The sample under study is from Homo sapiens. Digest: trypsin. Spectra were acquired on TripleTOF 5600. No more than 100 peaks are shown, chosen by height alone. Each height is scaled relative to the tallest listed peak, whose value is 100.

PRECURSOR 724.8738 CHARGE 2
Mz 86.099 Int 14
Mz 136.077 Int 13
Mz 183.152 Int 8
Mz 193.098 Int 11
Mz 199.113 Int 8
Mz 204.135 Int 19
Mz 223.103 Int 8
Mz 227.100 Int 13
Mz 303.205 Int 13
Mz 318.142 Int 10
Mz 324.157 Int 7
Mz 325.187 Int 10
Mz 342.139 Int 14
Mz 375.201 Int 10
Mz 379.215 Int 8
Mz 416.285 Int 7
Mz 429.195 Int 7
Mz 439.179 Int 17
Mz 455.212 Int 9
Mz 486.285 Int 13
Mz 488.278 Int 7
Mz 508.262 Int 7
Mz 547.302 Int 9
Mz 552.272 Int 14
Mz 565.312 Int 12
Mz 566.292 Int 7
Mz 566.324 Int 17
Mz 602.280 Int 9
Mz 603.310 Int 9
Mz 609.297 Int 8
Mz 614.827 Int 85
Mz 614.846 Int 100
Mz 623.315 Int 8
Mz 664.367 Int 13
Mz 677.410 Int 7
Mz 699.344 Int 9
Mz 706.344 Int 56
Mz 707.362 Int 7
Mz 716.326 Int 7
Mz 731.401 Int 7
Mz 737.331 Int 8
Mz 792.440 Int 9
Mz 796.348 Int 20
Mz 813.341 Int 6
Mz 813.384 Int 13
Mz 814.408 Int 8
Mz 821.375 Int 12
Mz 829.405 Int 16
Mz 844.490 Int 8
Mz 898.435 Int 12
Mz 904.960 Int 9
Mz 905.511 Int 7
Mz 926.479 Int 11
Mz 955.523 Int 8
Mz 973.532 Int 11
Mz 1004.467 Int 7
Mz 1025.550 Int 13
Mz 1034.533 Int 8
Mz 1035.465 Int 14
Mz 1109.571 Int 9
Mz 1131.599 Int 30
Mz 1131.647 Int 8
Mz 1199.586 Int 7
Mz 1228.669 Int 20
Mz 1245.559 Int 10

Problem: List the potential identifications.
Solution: GYPPEDIFNLVGK (confident, 99%)

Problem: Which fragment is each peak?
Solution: 614.827 (y11++), 1131.599 (y10), 1228.669 (y11), 204.135 (y2), 439.179 (int. PPED), 86.099 (imm(L/I)), 136.077 (imm(Y)), 303.205 (y3), 193.098 (a2), 375.201 (int. IFN), 318.142 (b3), 455.212 (int. PEDI), 602.280 (int. PEDIF), 1034.533 (y9), 416.285 (y4), 905.511 (y8), 677.410 (y6), 324.157 (int. PPE), 716.326 (int. PEDIFN)

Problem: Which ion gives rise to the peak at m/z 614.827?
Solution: m/z 614.827 is identified as y11++, representing the last 11 residues (PPEDIFNLVGK), charge 2+.